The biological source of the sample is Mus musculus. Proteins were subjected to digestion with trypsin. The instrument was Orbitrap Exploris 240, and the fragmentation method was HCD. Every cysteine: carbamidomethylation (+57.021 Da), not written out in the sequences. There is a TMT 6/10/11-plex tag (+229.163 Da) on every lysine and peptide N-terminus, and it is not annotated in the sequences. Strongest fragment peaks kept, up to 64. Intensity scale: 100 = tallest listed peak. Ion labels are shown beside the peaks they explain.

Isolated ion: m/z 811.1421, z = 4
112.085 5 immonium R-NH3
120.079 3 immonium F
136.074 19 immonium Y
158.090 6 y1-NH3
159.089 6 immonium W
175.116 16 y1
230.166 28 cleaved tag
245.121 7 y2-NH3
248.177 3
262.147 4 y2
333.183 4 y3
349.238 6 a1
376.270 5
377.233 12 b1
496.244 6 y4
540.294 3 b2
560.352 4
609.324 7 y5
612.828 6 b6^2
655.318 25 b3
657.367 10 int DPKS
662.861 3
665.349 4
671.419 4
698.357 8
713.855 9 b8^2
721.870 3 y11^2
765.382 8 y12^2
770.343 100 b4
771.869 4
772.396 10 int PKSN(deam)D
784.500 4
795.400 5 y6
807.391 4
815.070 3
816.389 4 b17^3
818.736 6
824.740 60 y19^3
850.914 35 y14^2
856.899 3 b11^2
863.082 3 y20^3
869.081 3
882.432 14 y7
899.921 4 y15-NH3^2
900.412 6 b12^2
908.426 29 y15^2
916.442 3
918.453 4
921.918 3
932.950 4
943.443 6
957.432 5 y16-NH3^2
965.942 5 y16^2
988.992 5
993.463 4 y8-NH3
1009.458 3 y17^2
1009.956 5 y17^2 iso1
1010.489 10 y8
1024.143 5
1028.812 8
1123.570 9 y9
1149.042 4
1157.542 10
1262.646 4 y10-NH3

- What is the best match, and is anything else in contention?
  FYDDPKSN(deam)DGNSYRLQSWLYASR
Certainty: almost certain, 99%
Close rivals: nothing close

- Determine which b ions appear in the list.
  b1, b2, b3, b4, b6, b8, b11, b12 and b17.

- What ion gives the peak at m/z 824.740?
  It is y19^3 at m/z 824.740: the last 19 residues (PKSNDGNSYRLQSWLYASR), charge 3+.

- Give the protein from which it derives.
  NADH dehydrogenase [ubiquinone] 1 alpha subcomplex subunit 10, mitochondrial (Ndufa10, Q99LC3), residues 117 to 139.